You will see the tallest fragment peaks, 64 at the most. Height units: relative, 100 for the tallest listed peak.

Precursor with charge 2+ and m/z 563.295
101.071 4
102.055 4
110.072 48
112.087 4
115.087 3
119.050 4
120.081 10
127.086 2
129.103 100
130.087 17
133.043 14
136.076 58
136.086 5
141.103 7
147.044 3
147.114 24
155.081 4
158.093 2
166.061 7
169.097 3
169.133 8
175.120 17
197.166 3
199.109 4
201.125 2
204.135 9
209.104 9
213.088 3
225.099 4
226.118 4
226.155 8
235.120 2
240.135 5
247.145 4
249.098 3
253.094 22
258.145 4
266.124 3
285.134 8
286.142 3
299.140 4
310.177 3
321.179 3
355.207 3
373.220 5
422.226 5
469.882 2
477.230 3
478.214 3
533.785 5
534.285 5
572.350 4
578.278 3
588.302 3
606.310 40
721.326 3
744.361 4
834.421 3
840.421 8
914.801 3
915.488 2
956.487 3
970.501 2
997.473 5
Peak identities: 147.11 (y1), 321.18 (y3), 422.23 (y4), 606.31 (y6), 721.33 (y7), 834.42 (y8), 997.47 (y9), 129.10 (y1-H2O), 130.09 (y1-NH3), 588.30 (y6-H2O), 286.14 (internal PST), 136.08 (immonium Y)
ID: KYLDPSTSSK
ID confidence: 0.99
Formula: C49H80N12O18
Calculated monoisotopic mass: 1124.5714 Da
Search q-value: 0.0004
From protein: Nuclear pore protein (NCU01702, Q7RVQ2)
Order not fixed by the main ion series: P5-S6

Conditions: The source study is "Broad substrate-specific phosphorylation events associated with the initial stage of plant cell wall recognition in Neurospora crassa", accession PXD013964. The sample was prepared from Neurospora crassa. Recorded for this sample: strain: FGSC 2489; genotype: wild type; medium: Vogel's salts, pre-grown on 2% sucrose; treatment: cellobiose; dose: 0.5%; time: 2 minute. Digestion protease: trypsin. MS/MS acquired on Q Exactive.